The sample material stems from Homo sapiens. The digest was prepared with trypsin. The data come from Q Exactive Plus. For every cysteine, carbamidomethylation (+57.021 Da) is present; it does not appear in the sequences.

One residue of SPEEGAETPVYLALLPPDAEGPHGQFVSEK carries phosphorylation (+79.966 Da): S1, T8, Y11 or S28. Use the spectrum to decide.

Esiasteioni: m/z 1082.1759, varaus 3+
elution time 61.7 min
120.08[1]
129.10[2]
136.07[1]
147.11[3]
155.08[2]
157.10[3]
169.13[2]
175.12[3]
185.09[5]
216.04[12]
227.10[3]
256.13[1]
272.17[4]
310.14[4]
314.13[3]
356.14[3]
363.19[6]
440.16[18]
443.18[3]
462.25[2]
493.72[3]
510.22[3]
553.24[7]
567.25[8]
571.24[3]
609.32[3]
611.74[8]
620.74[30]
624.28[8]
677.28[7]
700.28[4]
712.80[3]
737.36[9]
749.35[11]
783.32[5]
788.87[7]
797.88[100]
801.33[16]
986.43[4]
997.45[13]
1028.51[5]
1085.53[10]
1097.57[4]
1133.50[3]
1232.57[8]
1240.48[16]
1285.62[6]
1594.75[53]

The site turns out to be Y11: SPEEGAETPVY[+79.9663]LALLPPDAEGPHGQFVSEK. What is seen for b8 at 801.33 and b10 at 997.45 fits Y11 and does not fit T8. Judged by b2 at 185.09, b8 at 801.33 and b10 at 997.45, the fit is to Y11 and not to S1. The ion evidence from y15++ at 797.88, b11 at 1240.48 and y15 at 1594.75 matches a modified Y11 and not a modification on S28.

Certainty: very likely
Peaks accounted for:
mz,ion
147.11,y1
363.19,y3
462.25,y4
609.32,y5
1028.51,y9
1085.53,y10
1285.62,y12
749.35,y14++
1594.75,y15
797.88,y15++
185.09,b2
314.13,b3
443.18,b4
571.24,b6
700.28,b7
801.33,b8
997.45,b10
1240.48,b11
129.10,y1-H2O
788.87,y15-H2O++
783.32,b8-H2O
157.10,a2
155.08,internal-GP
227.10,internal-PE
310.14,internal-PPD
356.14,internal-PEE
440.16,internal-PVY[+79.9663]
510.22,internal-PPDAE
553.24,internal-PVY[+79.9663]L
624.28,internal-PVY[+79.9663]LA
737.36,internal-PVY[+79.9663]LAL
120.08,immonium F
216.04,immonium Y(ph)